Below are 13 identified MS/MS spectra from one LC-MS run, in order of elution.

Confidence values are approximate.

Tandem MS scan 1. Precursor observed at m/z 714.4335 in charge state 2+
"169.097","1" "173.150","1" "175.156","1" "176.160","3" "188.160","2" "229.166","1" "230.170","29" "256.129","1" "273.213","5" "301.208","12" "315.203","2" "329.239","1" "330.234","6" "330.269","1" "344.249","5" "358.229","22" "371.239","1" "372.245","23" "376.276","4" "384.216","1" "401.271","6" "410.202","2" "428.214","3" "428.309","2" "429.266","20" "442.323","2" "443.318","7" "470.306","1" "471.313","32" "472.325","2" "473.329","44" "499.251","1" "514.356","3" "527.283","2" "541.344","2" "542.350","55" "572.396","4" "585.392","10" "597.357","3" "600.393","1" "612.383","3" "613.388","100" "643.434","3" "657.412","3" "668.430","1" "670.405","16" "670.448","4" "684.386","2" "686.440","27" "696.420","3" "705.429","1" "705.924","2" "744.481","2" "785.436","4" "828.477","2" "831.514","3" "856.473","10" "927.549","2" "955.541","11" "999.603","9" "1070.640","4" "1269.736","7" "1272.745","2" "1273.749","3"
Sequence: [TMT6plex]-QAPASTAVPK[TMT6plex] (near certain)
Molecular formula: C58[13C]8H112N14[15N]2O18; Theoretical neutral mass: 1426.8550 Da; Mass error: -1.8 ppm; Cleavages seen: 8 of 9; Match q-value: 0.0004; Organism: Synechococcus elongatus
Interpreted peaks:
y2: 473.33
whole tag: 230.17
b1: 358.23
b2: 429.27
b8: 955.54
b7: 856.47
y8: 999.60
a1: 330.23
a2: 401.27
y1: 376.28
y3: 572.40
y9: 1070.64
b6: 785.44
b4: 597.36
y4: 643.43
PASTA internal: 428.21
y6: 831.51
PASTAV internal: 527.28
b5: 684.39
y5: 744.48
a8: 927.55
precursor-NH3^2+: 705.92
a7: 828.48
PAS internal: 256.13
precursor-H2O^2+: 705.43

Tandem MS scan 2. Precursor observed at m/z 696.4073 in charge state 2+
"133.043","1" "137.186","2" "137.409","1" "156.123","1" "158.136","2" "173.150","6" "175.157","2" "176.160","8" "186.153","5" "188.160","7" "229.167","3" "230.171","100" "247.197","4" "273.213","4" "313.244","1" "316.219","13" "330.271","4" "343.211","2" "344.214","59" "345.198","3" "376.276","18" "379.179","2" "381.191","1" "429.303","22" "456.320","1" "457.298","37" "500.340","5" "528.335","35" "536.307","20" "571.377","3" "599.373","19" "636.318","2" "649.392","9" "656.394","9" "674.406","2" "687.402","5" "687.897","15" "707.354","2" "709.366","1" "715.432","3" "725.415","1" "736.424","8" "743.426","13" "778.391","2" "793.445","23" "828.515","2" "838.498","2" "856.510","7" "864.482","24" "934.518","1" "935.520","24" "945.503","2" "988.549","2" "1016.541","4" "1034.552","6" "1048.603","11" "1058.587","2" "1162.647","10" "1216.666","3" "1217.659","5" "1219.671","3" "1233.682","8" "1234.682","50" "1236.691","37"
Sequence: [TMT6plex]-NLAAGSLC[Carbamidomethyl]K[TMT6plex] (near certain)
Molecular formula: C54[13C]8H108N14[15N]2O17S; Theoretical neutral mass: 1390.8008 Da; Mass error: -0.6 ppm; Cleavages seen: 8 of 8; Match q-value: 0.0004
Interpreted peaks:
whole tag: 230.17
b1: 344.21
b2: 457.30
b3: 528.34
y6: 864.48
y7: 935.52
y5: 793.45
a2: 429.30
y2: 536.31
b4: 599.37
y1: 376.28
precursor-NH3^2+: 687.90
b6: 743.43
a1: 316.22
y8: 1048.60
b5: 656.39
y3: 649.39
y4: 736.42
b7: 856.51
a3: 500.34
precursor-H2O^2+: 687.40
b8: 1016.54
a6: 715.43
a4: 571.38
b7-H2O: 838.50
a7: 828.52
a8: 988.55
imm C(cam): 133.04
b6-H2O: 725.42

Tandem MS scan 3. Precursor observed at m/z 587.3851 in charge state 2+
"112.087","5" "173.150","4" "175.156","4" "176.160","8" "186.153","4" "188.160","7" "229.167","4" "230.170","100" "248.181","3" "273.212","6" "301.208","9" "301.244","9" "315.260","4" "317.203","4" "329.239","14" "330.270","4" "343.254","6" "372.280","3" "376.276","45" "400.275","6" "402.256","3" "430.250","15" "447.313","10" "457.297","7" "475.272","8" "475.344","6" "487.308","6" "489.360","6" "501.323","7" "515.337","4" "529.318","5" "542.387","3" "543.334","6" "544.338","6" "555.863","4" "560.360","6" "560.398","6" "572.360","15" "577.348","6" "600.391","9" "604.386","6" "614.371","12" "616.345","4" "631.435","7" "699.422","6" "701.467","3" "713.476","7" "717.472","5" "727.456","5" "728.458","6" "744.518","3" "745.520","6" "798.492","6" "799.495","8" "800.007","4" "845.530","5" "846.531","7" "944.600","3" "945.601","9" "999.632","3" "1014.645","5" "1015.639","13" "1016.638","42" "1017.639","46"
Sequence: [TMT6plex]-AELAIAK[TMT6plex] (near certain)
Molecular formula: C48[13C]8H98N10[15N]2O14; Theoretical neutral mass: 1172.7535 Da; Mass error: +1.9 ppm; Cleavages seen: 6 of 6; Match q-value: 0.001
Interpreted peaks:
whole tag: 230.17
y1: 376.28
b2: 430.25
b4: 614.37
y2: 447.31
b1: 301.21
y4: 631.44
a1: 273.21
y3: 560.40
b6: 798.49
b3: 543.33
b5: 727.46
a3: 515.34
y3-H2O: 542.39
y5: 744.52
a2: 402.26

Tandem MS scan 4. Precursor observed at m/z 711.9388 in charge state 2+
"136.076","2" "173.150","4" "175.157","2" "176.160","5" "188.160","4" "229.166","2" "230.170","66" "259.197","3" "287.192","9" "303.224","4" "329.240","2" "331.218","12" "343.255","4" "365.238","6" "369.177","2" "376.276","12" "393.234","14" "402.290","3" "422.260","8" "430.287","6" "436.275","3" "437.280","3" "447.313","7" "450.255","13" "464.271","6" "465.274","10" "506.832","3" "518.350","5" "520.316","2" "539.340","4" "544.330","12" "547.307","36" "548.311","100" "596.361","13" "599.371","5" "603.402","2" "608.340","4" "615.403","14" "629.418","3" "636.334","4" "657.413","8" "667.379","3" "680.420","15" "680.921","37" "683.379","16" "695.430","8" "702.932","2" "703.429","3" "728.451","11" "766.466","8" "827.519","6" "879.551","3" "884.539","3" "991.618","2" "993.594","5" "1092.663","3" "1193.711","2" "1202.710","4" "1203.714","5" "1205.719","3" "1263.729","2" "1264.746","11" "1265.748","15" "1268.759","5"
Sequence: [TMT6plex]-TVNLAVGYK[TMT6plex] (near certain)
Molecular formula: C60[13C]8H113N13[15N]2O17; Theoretical neutral mass: 1421.8648 Da; Mass error: -1.2 ppm; Cleavages seen: 8 of 8; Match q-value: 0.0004
Interpreted peaks:
whole tag: 230.17
y3: 596.36
y1: 376.28
b3: 544.33
b1: 331.22
b5: 728.45
y5: 766.47
y4: 695.43
b4: 657.41
b6: 827.52
b2: 430.29
y7: 993.59
a1: 303.22
y2: 539.34
a4: 629.42
precursor-NH3^2+: 703.43
b7: 884.54
y8: 1092.66
a2: 402.29
y6: 879.55
precursor-H2O^2+: 702.93
imm Y: 136.08

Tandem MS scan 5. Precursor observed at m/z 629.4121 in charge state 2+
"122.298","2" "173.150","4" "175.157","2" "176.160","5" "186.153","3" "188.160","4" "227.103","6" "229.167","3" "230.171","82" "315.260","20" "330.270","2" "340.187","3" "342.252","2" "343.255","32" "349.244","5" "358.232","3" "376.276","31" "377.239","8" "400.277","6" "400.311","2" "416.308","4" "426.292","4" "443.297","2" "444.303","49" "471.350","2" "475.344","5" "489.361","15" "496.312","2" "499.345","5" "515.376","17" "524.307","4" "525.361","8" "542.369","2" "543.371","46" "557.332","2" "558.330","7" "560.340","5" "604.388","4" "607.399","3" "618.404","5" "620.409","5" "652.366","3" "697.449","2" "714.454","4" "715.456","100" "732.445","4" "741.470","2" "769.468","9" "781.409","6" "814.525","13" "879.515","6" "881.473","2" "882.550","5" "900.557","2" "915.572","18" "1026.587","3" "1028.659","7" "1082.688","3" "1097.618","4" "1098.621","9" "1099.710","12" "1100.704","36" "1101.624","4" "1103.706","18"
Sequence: [TMT6plex]-LTVPEIK[TMT6plex] (near certain)
Molecular formula: C53[13C]8H106N10[15N]2O15; Theoretical neutral mass: 1256.8110 Da; Mass error: -1.1 ppm; Cleavages seen: 6 of 6; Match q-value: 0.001; Organism: Synechococcus sp.
Interpreted peaks:
y4: 715.46
whole tag: 230.17
b2: 444.30
b3: 543.37
b1: 343.26
y1: 376.28
a1: 315.26
y6: 915.57
a3: 515.38
y2: 489.36
y5: 814.53
b5: 769.47
b3-H2O: 525.36
PE internal: 227.10
b6: 882.55
y3: 618.40
precursor-H2O^2+: 620.41
a2: 416.31
b2-H2O: 426.29
y4^2+: 358.23
PEI internal: 340.19
a5: 741.47
y4-H2O: 697.45
y2-H2O: 471.35

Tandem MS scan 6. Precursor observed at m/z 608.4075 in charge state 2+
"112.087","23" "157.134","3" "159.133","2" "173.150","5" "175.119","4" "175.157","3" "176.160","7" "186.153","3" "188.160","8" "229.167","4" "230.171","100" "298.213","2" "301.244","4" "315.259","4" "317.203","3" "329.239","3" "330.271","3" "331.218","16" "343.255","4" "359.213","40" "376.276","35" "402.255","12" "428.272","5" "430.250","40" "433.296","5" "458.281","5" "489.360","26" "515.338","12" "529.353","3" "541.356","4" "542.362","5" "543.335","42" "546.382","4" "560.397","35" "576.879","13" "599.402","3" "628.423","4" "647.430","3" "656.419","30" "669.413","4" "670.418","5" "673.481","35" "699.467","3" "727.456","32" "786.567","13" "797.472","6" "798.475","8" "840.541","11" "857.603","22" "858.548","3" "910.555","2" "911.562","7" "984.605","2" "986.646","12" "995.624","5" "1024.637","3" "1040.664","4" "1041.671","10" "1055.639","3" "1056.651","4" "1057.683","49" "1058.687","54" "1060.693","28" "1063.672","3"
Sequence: [TMT6plex]-EAILALK[TMT6plex] (near certain)
Molecular formula: C51[13C]8H104N10[15N]2O14; Theoretical neutral mass: 1214.8004 Da; Mass error: +0.0 ppm; Cleavages seen: 6 of 6; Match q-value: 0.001
Interpreted peaks:
whole tag: 230.17
b3: 543.34
b2: 430.25
b1: 359.21
y3: 560.40
y1: 376.28
y4: 673.48
b5: 727.46
b4: 656.42
y2: 489.36
y6: 857.60
a1: 331.22
y5: 786.57
a2: 402.26
a3: 515.34
b6: 840.54
a4: 628.42
precursor-H2O^2+: 599.40
a5: 699.47
AIL internal: 298.21

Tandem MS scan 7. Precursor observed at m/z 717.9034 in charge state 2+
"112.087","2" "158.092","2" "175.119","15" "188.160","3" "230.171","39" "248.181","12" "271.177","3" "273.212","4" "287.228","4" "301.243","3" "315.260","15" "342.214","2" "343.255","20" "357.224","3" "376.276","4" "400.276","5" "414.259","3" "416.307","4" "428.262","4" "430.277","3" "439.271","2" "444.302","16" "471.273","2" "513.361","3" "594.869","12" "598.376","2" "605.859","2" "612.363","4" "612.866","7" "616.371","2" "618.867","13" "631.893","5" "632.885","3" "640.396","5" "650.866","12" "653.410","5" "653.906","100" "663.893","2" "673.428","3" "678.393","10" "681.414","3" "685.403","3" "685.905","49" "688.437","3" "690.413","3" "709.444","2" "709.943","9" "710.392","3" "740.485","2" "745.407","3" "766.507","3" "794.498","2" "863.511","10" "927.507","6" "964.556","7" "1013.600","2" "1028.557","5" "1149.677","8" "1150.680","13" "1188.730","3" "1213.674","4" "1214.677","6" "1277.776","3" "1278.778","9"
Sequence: [TMT6plex]-ITPGM[Oxidation]LM[Oxidation]AALR (near certain)
Molecular formula: C59[13C]4H112N15[15N]O17S2; Theoretical neutral mass: 1433.7937 Da; Mass error: -1.0 ppm; Cleavages seen: 6 of 10; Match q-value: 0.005; Organism: Synechococcus elongatus
Interpreted peaks:
precursor-CH4SO^2+: 685.91
whole tag: 230.17
b1: 343.26
b2: 444.30
y1: 175.12
a1: 315.26
y9-CH4SO: 927.51
y10-CH4SO: 1028.56
a2: 416.31
b5-CH4SO: 681.41
b5: 745.41
y2-NH3: 271.18
a3: 513.36
y4: 430.28
y1-NH3: 158.09
b6-CH4SO: 794.50
b4: 598.38
imm R-NH3: 112.09
y3-NH3: 342.21

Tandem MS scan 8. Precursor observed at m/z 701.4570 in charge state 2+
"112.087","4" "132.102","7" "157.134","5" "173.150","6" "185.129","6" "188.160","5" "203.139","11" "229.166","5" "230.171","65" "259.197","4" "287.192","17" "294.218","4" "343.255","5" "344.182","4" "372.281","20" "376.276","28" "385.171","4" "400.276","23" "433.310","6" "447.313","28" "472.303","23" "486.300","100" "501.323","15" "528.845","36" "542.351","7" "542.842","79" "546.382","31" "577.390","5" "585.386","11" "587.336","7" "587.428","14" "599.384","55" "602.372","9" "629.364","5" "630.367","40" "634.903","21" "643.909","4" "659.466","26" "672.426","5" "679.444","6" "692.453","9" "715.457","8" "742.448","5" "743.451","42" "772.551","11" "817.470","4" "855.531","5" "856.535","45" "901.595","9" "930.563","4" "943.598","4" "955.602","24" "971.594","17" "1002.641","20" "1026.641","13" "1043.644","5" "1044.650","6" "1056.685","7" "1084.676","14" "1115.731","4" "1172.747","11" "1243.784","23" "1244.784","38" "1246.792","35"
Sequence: [TMT6plex]-GITEIIVAK[TMT6plex] (near certain)
Molecular formula: C59[13C]8H118N12[15N]2O17; Theoretical neutral mass: 1400.9008 Da; Mass error: -1.0 ppm; Cleavages seen: 8 of 8; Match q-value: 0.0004
Interpreted peaks:
whole tag: 230.17
b6: 856.54
b5: 743.45
b4: 630.37
y3: 546.38
y1: 376.28
y2: 447.31
y4: 659.47
b7: 955.60
b2: 400.28
a2: 372.28
y7: 1002.64
b1: 287.19
b3: 501.32
b8: 1026.64
y5: 772.55
y6: 901.60
a4: 602.37
precursor-H2O^2+: 692.45
a5: 715.46
a1: 259.20
y8: 1115.73
ITE internal: 344.18

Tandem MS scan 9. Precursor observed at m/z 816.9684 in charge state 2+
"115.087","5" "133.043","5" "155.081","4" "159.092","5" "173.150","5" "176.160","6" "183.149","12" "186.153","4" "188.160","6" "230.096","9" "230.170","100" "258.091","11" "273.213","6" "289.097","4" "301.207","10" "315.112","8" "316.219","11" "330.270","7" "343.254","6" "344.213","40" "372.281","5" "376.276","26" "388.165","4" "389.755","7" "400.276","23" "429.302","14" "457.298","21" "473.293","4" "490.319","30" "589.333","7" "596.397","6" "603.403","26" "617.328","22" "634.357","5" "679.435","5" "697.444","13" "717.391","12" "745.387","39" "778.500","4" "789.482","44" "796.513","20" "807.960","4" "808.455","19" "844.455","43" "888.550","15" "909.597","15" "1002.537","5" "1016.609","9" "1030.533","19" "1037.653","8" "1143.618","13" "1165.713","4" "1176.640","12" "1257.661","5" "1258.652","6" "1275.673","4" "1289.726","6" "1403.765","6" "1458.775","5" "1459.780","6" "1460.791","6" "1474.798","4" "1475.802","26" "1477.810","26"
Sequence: [TMT6plex]-NLC[Carbamidomethyl]QVWLNK[TMT6plex] (near certain)
Molecular formula: C68[13C]8H123N17[15N]2O18S; Theoretical neutral mass: 1631.9223 Da; Mass error: -0.0 ppm; Cleavages seen: 8 of 8; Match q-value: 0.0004
Interpreted peaks:
whole tag: 230.17
y4: 789.48
b5: 844.46
b1: 344.21
b4: 745.39
y2: 490.32
y3: 603.40
y1: 376.28
b3: 617.33
b2: 457.30
precursor-NH3^2+: 808.46
b6: 1030.53
y5: 888.55
a2: 429.30
b7: 1143.62
a4: 717.39
y7: 1176.64
a1: 316.22
y6: 1016.61
a3: 589.33
b8 13C: 1258.65
y8: 1289.73
imm W: 159.09
a6: 1002.54
imm C(cam): 133.04
b8: 1257.66
precursor-H2O^2+: 807.96
C[Carbamidomethyl]QV internal: 388.17
C[Carbamidomethyl]Q internal: 289.10
y2-NH3: 473.29

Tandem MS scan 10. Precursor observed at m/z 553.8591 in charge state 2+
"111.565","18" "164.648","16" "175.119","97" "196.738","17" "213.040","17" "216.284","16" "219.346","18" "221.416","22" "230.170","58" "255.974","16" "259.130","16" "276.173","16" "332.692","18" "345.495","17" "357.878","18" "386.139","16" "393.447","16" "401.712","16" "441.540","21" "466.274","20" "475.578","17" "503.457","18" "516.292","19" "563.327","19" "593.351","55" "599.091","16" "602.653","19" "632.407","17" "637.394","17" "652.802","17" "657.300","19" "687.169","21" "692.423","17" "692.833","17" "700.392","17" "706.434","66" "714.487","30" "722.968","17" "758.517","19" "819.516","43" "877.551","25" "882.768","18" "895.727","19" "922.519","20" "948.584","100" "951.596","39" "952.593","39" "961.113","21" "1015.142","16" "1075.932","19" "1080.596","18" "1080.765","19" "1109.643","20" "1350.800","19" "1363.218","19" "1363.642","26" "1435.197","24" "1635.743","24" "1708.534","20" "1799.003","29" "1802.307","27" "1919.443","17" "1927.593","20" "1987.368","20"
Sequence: [TMT6plex]-YSLLLLR (near certain)
Molecular formula: C50[13C]4H92N11[15N]O12; Theoretical neutral mass: 1105.7062 Da; Mass error: -2.3 ppm; Cleavages seen: 5 of 6; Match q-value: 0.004; Organism: Synechococcus elongatus
Interpreted peaks:
y1: 175.12
b4: 706.43
whole tag: 230.17
b3: 593.35
b5: 819.52
y6: 714.49

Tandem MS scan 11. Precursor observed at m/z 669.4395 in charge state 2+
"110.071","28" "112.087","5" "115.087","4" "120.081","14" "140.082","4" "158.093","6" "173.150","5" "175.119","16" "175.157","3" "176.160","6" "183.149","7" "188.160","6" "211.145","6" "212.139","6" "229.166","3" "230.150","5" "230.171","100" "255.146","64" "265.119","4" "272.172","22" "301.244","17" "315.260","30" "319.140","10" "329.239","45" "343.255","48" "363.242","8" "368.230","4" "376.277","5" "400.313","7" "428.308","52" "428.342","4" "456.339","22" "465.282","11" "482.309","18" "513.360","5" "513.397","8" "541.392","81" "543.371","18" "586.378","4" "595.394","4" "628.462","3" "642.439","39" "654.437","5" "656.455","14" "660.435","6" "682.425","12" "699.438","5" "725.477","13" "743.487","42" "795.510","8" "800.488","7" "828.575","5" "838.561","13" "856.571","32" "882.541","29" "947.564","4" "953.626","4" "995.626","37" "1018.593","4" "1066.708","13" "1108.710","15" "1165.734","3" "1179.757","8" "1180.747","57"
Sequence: [TMT6plex]-LLSLSLPLPR (near certain)
Molecular formula: C60[13C]4H113N14[15N]O15; Theoretical neutral mass: 1336.8645 Da; Mass error: -0.0 ppm; Cleavages seen: 9 of 9; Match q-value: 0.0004; Organism: Synechococcus elongatus
Interpreted peaks:
whole tag: 230.17
y2-NH3: 255.15
b1: 343.26
b5: 743.49
y9: 995.63
b6: 856.57
a1: 315.26
y8: 882.54
b2: 456.34
y2: 272.17
y4: 482.31
b3: 543.37
y1: 175.12
b4: 656.46
b5-H2O: 725.48
b8: 1066.71
b6-H2O: 838.56
y6: 682.43
y4-NH3: 465.28
y7: 795.51
LP-CO internal: 183.15
y1-NH3: 158.09
LP internal: 211.15
precursor-H2O^2+: 660.44
imm R-NH3: 112.09
a6: 828.58
y5: 595.39
b7: 953.63
y3-NH3: 368.23
a2: 428.34
a4: 628.46

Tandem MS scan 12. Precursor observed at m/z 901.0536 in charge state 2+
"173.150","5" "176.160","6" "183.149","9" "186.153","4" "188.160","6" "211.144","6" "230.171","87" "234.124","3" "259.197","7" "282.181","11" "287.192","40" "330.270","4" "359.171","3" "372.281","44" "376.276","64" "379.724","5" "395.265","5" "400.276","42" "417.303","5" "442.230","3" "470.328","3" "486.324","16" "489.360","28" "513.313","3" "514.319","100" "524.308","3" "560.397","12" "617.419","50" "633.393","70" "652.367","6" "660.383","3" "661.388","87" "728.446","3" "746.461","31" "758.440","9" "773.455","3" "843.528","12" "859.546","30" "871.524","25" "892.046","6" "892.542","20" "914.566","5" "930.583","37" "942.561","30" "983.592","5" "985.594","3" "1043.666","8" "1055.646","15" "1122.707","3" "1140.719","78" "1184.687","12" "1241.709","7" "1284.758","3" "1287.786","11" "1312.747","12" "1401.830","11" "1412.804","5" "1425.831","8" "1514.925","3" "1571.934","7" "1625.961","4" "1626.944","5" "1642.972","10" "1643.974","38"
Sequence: [TMT6plex]-GINFPIALEGALK[TMT6plex] (near certain)
Molecular formula: C79[13C]8H143N17[15N]2O21; Theoretical neutral mass: 1800.0915 Da; Mass error: +0.6 ppm; Cleavages seen: 12 of 12; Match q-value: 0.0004; Organism: Synechococcus elongatus
Interpreted peaks:
b3: 514.32
whole tag: 230.17
b4: 661.39
y9: 1140.72
a4: 633.39
y1: 376.28
y4: 617.42
a2: 372.28
b2: 400.28
b1: 287.19
y7: 930.58
y5: 746.46
y6: 859.55
b7: 942.56
y2: 489.36
b6: 871.52
precursor-NH3^2+: 892.54
a3: 486.32
b8: 1055.65
y3: 560.40
b9: 1184.69
a6: 843.53
b11: 1312.75
y11: 1401.83
PIA internal: 282.18
y10: 1287.79
PI-CO internal: 183.15
b5: 758.44
y8: 1043.67
b12: 1425.83
a1: 259.20
b10: 1241.71
precursor-H2O^2+: 892.05
PI internal: 211.14
a7: 914.57
PIAL internal: 395.27
PIALE internal: 524.31
y9-H2O: 1122.71
a11: 1284.76
NFP internal: 359.17
y12: 1514.93
y5-H2O: 728.45

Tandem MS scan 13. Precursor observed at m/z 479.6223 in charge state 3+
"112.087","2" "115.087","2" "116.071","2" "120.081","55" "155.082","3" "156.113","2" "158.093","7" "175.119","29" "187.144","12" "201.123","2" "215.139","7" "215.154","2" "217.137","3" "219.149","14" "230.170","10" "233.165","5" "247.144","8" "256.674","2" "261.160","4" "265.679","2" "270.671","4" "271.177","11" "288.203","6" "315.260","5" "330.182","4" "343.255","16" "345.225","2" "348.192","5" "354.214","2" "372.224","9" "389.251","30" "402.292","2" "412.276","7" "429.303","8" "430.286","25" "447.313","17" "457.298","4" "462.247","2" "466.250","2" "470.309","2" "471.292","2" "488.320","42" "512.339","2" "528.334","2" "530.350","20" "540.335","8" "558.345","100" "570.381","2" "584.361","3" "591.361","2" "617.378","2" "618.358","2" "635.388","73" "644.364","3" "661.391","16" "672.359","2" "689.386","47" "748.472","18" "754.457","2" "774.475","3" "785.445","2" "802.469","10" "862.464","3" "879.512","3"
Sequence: [TMT6plex]-LSQMLFVTLR (near certain)
Molecular formula: C63[13C]4H114N15[15N]O16S; Theoretical neutral mass: 1435.8424 Da; Mass error: +1.9 ppm; Cleavages seen: 9 of 9; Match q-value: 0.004
Interpreted peaks:
b3: 558.35
y5: 635.39
imm F: 120.08
b4: 689.39
y4: 488.32
y3: 389.25
y1: 175.12
b2: 430.29
a3: 530.35
y6: 748.47
b1: 343.26
a4: 661.39
FV-CO internal: 219.15
TL-CO internal: 187.14
y2-NH3: 271.18
b5: 802.47
whole tag: 230.17
y3-NH3: 372.22
FV internal: 247.14
b3-H2O: 540.34
b2-H2O: 412.28
TL internal: 215.14
y1-NH3: 158.09
y2: 288.20
a1: 315.26
LF-CO internal: 233.17
FVT internal: 348.19
LF internal: 261.16
FVT-H2O internal: 330.18
y7: 879.51
a5: 774.48
b4-NH3: 672.36
imm R-NH3: 112.09
y4-NH3: 471.29
VT internal: 201.12
y5-H2O: 617.38
y4-H2O: 470.31
y5-NH3: 618.36
b5-NH3: 785.45
a2: 402.29

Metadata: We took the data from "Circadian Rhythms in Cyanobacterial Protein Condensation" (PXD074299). Sample: Synechococcus elongatus PCC 7942 = FACHB-805. The study asks how the circadian clock controls glycogen metabolism in the cyanobacterium Synechococcus elongatus PCC 7942, focusing on rhythmic condensation of glycogen synthase GlgA. Cells collected at dawn and dusk were separated into insoluble pellet and soluble supernatant fractions, and their proteomes were compared by TMT-labelled quantitative proteomics. Protease for the digest: trypsin. Tandem mass spectra were obtained on Orbitrap Fusion Lumos by means of HCD fragmentation.